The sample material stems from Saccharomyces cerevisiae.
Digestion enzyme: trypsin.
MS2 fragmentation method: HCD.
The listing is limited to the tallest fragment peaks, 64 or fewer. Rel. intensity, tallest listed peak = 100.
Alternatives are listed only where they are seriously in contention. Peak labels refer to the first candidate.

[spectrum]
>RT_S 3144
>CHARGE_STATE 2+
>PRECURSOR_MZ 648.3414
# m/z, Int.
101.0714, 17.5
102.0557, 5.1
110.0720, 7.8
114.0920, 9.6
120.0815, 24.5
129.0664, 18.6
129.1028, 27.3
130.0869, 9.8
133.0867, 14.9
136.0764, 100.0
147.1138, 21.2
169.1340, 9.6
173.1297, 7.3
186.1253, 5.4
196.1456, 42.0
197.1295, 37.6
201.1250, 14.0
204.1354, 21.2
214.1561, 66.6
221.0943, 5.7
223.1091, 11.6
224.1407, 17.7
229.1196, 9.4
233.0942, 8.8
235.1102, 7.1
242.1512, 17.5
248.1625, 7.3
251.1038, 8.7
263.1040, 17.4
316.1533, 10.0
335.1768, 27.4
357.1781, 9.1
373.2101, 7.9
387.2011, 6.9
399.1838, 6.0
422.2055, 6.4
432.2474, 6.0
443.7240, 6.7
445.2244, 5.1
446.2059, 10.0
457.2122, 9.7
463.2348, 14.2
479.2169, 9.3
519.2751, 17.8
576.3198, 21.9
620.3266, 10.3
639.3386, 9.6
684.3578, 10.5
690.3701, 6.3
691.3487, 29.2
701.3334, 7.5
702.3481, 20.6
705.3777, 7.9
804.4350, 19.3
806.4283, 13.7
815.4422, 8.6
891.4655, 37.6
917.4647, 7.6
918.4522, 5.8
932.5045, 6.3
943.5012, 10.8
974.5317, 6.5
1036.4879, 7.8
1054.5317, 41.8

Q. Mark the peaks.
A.
101.07 → a1
129.10 → y1-H2O
130.09 → y1-NH3
136.08 → immonium Y
147.11 → y1
173.13 → int SL-CO
186.13 → y2-H2O
201.13 → int SL
204.14 → y2
214.16 → a2
223.11 → int YS-CO
224.14 → b2-H2O
229.12 → int LD
233.09 → int YS-H2O
242.15 → b2
251.10 → int YS
316.15 → int SLD
335.18 → y3
357.18 → int DLQ
387.20 → b3-H2O
445.22 → y4-H2O
446.21 → y4-NH3
463.23 → y4
479.22 → int YSLD
576.32 → y5
639.34 → p-H2O(2+)
691.35 → y6
702.35 → b6-H2O
804.44 → y7
815.44 → b7-H2O
891.47 → y8
943.50 → b8-H2O
1054.53 → y9

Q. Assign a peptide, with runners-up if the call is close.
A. QIYSLDLQMGK, 99%